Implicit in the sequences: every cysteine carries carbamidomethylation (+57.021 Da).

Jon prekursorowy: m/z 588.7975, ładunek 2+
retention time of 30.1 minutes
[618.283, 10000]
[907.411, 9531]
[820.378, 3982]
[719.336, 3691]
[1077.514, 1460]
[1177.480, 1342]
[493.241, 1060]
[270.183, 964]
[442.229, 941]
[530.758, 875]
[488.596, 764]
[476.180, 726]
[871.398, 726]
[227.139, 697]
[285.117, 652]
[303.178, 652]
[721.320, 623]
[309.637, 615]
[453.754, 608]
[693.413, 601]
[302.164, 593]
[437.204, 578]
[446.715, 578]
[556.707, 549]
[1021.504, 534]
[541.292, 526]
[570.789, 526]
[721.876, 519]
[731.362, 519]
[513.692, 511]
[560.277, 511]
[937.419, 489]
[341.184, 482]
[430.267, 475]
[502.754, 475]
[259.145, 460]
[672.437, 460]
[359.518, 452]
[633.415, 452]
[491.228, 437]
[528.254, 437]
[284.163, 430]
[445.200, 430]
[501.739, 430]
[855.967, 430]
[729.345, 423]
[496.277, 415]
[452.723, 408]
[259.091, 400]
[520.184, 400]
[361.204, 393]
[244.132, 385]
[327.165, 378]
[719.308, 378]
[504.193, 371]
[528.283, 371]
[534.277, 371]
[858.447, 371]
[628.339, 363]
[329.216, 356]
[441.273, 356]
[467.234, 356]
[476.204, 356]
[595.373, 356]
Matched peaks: 618.28 y(4); 907.41 y(7); 820.38 y(6); 719.34 y(5); 1077.51 y(9); 270.18 b(3); 530.76 y(9)-NH3^2; 541.29 b(6)-H2O; 445.20 y(7)-H2O^2; 501.74 y(8)-H2O^2; 361.20 y(2); 504.19 y(3)-NH3
Peptide call: VGLSTTPCWR (prob. 99%)
Molecular formula: C51H81N15O15S
Monoisotopic mass: 1175.5757 Da
Precursor mass error: +4.0 ppm
Explained intensity: 54%
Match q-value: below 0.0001
Organism: Brucella abortus
Precursor neutral mass: 1175.580 Da
Residues whose order the peaks leave open: G2-L3, P7-C8, W9-R10

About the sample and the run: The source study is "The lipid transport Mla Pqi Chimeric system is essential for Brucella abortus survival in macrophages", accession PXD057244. Source organism: Brucella abortus. Experimental condition: material: cell lysate; extract: Strep-tag affinity pull-down of MpcA (MagStrep XT beads). Digestion was done with trypsin. Instrument: timsTOF Pro.